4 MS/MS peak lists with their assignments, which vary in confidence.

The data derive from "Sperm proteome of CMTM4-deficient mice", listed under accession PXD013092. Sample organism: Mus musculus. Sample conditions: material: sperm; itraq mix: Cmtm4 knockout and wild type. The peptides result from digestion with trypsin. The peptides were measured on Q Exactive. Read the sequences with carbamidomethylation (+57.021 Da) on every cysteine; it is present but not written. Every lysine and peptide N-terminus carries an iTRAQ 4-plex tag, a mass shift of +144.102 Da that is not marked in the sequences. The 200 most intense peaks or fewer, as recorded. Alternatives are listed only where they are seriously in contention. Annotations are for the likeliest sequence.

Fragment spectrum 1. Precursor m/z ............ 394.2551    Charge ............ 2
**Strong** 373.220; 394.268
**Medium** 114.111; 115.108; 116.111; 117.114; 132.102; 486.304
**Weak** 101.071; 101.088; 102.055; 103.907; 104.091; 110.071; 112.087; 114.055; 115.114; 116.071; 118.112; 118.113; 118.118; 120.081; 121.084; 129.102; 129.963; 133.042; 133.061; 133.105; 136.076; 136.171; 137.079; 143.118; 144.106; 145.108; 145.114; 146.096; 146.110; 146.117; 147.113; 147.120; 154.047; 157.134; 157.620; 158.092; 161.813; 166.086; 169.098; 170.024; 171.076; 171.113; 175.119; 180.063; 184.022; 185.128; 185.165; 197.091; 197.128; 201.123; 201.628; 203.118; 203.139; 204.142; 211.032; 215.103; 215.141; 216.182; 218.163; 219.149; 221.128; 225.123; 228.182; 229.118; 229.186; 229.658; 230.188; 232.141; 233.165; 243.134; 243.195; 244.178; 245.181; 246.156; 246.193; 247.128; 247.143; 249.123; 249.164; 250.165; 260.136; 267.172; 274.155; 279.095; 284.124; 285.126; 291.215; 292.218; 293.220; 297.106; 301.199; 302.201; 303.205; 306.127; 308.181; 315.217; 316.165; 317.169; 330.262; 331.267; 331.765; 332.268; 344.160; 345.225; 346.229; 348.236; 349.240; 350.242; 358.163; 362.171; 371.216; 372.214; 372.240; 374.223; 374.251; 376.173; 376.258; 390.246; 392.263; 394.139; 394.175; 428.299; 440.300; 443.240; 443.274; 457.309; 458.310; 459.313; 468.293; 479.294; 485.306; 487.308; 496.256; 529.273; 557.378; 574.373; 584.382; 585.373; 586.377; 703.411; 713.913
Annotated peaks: none
Shortlist: no reliable match

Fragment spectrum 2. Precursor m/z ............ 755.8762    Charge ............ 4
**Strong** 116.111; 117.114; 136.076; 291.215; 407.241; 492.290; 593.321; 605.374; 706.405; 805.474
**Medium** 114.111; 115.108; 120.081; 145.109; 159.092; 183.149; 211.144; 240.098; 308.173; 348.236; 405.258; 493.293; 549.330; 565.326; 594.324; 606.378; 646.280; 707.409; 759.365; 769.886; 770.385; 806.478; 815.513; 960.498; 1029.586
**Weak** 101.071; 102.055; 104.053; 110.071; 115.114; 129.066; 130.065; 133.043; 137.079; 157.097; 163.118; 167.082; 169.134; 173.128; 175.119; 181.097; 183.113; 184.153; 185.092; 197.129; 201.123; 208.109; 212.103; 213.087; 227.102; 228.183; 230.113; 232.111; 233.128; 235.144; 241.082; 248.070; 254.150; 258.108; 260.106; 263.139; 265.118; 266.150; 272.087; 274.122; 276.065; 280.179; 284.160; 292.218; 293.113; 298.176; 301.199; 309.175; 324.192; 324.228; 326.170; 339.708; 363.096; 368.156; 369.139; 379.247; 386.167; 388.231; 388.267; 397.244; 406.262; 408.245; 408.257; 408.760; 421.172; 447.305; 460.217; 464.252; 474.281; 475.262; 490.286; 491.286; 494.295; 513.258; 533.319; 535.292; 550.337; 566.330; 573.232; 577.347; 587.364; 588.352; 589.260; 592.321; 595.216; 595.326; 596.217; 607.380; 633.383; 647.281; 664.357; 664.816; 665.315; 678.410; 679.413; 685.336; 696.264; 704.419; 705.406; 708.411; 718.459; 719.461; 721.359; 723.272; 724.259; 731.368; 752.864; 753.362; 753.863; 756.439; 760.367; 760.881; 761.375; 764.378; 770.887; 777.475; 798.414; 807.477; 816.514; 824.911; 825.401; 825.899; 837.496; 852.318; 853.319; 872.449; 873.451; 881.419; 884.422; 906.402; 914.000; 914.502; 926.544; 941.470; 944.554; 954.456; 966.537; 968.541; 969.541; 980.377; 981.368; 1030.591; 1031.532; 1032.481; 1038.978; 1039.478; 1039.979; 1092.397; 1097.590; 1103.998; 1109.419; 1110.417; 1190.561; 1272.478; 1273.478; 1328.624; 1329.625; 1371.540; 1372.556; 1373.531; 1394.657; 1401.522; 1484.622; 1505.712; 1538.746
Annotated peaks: none
Shortlist: no reliable match

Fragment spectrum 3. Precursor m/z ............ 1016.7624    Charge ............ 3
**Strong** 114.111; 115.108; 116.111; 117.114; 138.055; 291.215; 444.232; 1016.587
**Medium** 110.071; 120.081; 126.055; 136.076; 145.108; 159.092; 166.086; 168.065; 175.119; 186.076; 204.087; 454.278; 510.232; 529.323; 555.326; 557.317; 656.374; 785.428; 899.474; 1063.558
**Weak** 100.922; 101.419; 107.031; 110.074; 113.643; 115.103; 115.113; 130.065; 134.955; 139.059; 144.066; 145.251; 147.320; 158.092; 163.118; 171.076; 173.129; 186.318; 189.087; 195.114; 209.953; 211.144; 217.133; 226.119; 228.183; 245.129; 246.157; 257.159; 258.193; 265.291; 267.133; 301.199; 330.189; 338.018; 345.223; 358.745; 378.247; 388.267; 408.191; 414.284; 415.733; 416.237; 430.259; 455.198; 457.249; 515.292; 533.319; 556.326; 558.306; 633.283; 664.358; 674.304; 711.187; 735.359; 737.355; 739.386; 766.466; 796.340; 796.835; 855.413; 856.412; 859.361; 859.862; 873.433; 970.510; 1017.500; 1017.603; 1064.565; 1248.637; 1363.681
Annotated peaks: none
Shortlist: no peptide assigned

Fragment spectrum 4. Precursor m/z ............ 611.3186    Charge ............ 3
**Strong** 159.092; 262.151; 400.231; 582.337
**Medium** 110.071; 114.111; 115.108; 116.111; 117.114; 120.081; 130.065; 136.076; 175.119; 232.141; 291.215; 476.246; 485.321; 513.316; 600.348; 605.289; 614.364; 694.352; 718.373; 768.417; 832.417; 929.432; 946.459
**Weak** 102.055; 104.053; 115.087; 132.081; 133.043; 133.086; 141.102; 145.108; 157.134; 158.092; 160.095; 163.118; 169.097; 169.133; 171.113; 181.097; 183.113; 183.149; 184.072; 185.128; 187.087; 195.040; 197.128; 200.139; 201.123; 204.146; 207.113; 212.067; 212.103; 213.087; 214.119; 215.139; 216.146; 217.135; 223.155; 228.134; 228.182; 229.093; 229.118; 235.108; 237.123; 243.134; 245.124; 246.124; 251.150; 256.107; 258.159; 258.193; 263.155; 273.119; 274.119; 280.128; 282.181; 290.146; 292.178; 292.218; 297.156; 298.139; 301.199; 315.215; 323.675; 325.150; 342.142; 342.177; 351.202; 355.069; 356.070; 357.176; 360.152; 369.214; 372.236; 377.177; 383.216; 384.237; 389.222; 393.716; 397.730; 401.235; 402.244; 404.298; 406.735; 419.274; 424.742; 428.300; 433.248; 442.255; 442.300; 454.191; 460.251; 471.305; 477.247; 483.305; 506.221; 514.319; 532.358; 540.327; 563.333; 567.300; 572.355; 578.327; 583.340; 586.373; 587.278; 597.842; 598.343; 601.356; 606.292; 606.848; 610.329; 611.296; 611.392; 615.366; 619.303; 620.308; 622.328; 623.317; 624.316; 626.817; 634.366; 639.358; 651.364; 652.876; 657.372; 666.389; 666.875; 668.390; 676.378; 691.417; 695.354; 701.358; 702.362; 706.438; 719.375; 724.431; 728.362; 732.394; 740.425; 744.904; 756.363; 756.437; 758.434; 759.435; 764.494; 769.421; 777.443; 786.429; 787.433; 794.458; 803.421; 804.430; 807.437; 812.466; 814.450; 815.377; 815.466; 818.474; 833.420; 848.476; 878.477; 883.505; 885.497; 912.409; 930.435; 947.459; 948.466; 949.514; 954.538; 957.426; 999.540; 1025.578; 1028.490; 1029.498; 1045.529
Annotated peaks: none
Shortlist: unknown